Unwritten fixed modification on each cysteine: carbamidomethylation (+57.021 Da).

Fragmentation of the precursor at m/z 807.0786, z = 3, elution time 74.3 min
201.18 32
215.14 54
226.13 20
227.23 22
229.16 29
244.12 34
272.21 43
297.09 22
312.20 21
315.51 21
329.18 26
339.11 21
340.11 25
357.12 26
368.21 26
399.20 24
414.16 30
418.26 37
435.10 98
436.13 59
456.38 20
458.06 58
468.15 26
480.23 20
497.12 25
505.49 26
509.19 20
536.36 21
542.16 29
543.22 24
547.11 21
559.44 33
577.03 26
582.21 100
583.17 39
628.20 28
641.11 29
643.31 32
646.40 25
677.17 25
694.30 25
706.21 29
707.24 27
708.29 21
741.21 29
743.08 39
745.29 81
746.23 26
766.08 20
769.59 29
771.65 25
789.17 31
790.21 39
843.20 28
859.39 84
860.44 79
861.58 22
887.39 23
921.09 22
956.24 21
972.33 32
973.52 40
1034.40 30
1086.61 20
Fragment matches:
m/z 435.10: y3
m/z 582.21: y4
m/z 745.29: y5
m/z 859.39: y6
m/z 972.33: y7
m/z 215.14: b2
m/z 329.18: b3
m/z 458.06: b4
m/z 628.20: b6
m/z 741.21: b7
m/z 887.39: b8-NH3 or y14-H2O²⁺
m/z 583.17: y4 isotope
m/z 746.23: y5 isotope
Top hit: TLNELGIYDISDLLNYFPYR (0.99)
Modifications: none | Matched intensity: 32% | Bond coverage: 10 of 19 | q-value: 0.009 | Protein: ATP-dependent DNA helicase RecG (recG, O34942) | Species: Bacillus subtilis

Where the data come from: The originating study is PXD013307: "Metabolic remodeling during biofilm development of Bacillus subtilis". In terms of species, the sample is from Bacillus subtilis subsp. subtilis NCIB 3610 = ATCC 6051 = DSM 10. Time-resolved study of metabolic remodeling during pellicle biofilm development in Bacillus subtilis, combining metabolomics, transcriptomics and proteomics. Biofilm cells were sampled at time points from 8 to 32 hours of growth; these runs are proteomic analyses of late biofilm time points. Sample details: strain: NCIB 3610; material: pellicle biofilm cells; time: 32 h. The digest was prepared with trypsin. Fragmentation method: HCD. Fragment tolerance: 0.5 m/z.